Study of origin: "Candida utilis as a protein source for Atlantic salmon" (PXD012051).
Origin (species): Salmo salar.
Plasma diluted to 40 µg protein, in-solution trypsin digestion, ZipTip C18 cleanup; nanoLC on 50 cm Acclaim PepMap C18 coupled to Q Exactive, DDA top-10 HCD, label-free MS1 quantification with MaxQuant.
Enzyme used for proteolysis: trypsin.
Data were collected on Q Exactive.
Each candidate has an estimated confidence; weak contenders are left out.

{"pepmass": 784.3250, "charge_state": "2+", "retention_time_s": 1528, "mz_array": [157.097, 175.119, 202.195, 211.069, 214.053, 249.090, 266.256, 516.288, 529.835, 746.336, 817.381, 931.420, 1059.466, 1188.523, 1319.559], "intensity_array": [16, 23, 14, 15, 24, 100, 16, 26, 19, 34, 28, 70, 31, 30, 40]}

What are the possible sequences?
TM[Oxidation]MEQNADDVQNR
Confidence: confident, 99%

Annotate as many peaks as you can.
175.119 is y1, 516.288 is y4, 746.336 is y6, 817.381 is y7, 931.420 is y8, 1188.523 is y10, 1319.559 is y11, 249.090 is b2

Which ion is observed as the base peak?
The signal at m/z 249.090 corresponds to b2, namely the first 2 residues (TM), charge 1+.